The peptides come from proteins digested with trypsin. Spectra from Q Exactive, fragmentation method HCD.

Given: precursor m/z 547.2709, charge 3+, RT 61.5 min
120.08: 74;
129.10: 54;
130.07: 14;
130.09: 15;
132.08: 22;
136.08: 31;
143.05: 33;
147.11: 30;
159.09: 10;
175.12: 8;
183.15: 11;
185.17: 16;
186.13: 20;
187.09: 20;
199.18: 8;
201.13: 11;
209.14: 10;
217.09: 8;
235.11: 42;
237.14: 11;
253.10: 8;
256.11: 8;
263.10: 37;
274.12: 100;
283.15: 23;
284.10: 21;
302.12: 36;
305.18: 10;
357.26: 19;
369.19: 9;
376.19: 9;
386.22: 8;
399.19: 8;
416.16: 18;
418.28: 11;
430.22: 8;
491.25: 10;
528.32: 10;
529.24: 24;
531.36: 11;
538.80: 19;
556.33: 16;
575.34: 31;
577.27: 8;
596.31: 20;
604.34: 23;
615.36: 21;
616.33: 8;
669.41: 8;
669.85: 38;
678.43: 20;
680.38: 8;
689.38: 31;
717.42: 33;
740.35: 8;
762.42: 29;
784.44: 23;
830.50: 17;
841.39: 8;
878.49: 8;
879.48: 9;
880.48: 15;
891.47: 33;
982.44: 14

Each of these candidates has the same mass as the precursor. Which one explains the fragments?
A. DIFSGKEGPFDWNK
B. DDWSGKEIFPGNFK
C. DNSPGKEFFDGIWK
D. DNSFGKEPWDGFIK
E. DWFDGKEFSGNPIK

E.

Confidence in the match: 0.99
Ions assigned:
120.08,immonium F
129.10,y1-H2O
130.09,y1-NH3
147.11,y1
159.09,immonium W
274.12,a2
284.10,b2-H2O
302.12,b2
357.26,y3
528.32,y5
538.80,y10++
596.31,y11++
615.36,y6
669.85,y12++
762.42,y7
891.47,y8